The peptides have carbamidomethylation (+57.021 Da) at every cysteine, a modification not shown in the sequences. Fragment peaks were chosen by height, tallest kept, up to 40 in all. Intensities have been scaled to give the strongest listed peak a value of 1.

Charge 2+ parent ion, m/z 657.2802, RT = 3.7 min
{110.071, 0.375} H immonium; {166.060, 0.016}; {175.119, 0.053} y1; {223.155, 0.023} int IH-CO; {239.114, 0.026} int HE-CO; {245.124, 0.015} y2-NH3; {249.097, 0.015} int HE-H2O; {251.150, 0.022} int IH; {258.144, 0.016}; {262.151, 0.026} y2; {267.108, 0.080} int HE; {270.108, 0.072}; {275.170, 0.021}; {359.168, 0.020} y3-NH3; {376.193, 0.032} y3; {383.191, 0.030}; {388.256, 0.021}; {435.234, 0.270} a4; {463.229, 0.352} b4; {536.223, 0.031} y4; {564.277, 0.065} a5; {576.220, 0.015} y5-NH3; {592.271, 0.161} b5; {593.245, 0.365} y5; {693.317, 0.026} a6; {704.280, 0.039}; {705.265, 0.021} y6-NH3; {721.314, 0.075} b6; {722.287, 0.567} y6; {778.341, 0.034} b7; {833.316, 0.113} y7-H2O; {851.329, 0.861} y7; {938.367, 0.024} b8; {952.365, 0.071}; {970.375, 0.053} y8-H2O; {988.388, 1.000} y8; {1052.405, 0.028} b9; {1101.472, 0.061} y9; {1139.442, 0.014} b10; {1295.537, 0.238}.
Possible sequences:
  [Gln->pyro-Glu]-QTIHEEGCNSR | 0.99
Molecular formula: C51H80N18O21S
Monoisotopic mass: 1312.5466 Da
Precursor error: -0.6 ppm
Explained intensity: 90%
Backbone bonds with an ion: 9 of 10
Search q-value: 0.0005
Stretches of unproven order: Q1-T2

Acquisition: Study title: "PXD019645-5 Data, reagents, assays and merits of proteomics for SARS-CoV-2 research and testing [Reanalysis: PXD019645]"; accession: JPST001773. Deep-scale proteomes of cell line models used in SARS-CoV-2 research (Calu-3, Caco-2, ACE2-transfected A549, Vero E6) and proteome changes upon viral infection of Vero E6 cells, reanalysed here. Proteins were subjected to digestion with trypsin. The mass spectrometer was Orbitrap Fusion Lumos.